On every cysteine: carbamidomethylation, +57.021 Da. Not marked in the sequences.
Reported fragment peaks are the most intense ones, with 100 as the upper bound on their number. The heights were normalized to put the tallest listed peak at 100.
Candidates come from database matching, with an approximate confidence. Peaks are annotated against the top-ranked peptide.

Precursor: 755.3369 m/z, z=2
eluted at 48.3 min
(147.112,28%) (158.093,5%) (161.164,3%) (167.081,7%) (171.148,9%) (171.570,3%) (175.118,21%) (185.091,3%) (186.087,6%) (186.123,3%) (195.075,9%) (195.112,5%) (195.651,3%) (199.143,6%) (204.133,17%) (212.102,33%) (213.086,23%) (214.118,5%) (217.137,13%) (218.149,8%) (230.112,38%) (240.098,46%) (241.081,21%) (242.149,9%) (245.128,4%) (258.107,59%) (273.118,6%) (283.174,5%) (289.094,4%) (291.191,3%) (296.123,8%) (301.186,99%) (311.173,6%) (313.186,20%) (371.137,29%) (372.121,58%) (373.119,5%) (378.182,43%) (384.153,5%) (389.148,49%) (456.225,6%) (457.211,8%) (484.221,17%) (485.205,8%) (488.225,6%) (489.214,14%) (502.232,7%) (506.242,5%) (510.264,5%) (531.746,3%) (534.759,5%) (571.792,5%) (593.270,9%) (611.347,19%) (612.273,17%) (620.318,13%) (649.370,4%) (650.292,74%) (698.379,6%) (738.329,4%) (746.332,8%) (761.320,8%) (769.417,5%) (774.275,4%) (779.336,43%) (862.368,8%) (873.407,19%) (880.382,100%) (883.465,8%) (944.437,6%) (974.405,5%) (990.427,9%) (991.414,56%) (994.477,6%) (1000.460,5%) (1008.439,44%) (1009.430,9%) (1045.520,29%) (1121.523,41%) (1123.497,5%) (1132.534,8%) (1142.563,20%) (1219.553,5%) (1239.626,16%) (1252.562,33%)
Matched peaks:
- y1+ +K, 147.112
- y2+ +A, 218.149
- y3+ +C, 378.182
- y4+ +Q, 506.242
- y5+ +S, 593.270
- y6+ +G, 650.292
- y7+ +E, 779.336
- y8+ +T, 880.382
- y9+ +Q, 1008.439
- y10+ +L, 1121.523
- y11+ +M, 1252.562
- b2+ +QE, 258.107
- b3+ +M, 389.148
- b4+ +L, 502.232
- y4-H2O+, 488.225
- y4-NH3+, 489.214
- y7-H2O+, 761.320
- y8-H2O+, 862.368
- y9-H2O+, 990.427
- y9-NH3+, 991.414
- b2-H2O+, 240.098
- b2-NH3+, 241.081
- b3-H2O+, 371.137
- b3-NH3+, 372.121
- b4-H2O+, 484.221
- b4-NH3+, 485.205
- a2+, 230.112
- prec-H2O++, 746.332
- int(LQ), 242.149
- int(GSQ), 273.118
- int(QC), 289.094
Potential peptides:
* QEMLQTEGSQCAK	99%
Modified residues: only the fixed ones
Elemental formula: C59H100N18O24S2
Precursor error: -0.5 ppm
Bonds covered: 11 of 12
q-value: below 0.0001
Protein: V-type proton ATPase subunit H (ATP6V1H, Q9UI12)
Measured neutral mass: 1508.659 Da
Stretches of unproven order: Q1-E2

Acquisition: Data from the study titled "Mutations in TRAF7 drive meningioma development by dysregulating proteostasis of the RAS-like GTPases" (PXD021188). The sample was taken from Homo sapiens. Sample conditions: material: primary meningeal cells; extract: tryptic digest, total proteome. For digestion, trypsin was used. MS used: Q Exactive HF.